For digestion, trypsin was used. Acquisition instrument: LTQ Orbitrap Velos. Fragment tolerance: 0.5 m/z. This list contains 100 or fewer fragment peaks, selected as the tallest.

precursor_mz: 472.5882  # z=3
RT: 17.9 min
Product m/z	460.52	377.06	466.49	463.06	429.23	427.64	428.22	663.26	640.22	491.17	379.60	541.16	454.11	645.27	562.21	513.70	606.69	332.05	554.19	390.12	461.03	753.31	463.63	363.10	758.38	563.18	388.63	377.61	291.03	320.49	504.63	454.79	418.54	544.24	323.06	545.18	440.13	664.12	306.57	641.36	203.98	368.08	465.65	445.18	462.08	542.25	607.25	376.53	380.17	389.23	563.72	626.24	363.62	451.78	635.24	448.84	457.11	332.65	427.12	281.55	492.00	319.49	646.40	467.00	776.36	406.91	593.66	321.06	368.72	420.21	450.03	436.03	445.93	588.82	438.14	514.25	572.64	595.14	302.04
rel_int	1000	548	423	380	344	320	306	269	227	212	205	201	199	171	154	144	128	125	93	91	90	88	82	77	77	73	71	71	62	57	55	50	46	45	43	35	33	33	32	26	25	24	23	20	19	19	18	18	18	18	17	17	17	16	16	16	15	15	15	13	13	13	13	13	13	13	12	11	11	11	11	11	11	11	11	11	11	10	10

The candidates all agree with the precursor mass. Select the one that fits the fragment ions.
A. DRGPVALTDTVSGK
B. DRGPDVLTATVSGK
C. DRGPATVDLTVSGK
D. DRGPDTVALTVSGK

B - DRGPDVLTATVSGK.

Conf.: 99%
Matched peaks:
| m/z | ion |
|---|---|
| 203.98 | y(2)+ |
| 291.03 | y(3)+ |
| 323.06 | y(7)-H2O++ |
| 332.05 | y(7)++ |
| 368.08 | b(7)-H2O++ |
| 377.06 | b(7)++ |
| 379.60 | y(8)-H2O++ |
| 388.63 | y(8)++ |
| 390.12 | y(4)+ |
| 427.64 | b(8)++ |
| 429.23 | y(9)-H2O++ |
| 454.11 | b(9)-H2O++ |
| 463.06 | b(9)++ |
| 466.49 | precursor-H2O+++ |
| 491.17 | y(5)+ |
| 492.00 | y(5)+ isotope |
| 504.63 | b(10)-H2O++ |
| 513.70 | b(10)++ |
| 541.16 | b(5)+ |
| 542.25 | b(5)+ isotope |
| 554.19 | b(11)-H2O++ |
| 562.21 | y(6)+ |
| 606.69 | b(12)++ |
| 640.22 | b(6)+ |
| 641.36 | b(6)+ isotope |
| 645.27 | y(7)-H2O+ |
| 646.40 | y(7)-H2O+ isotope |
| 663.26 | y(7)+ |
| 664.12 | y(7)+ isotope |
| 753.31 | b(7)+ |
| 758.38 | y(8)-H2O+ |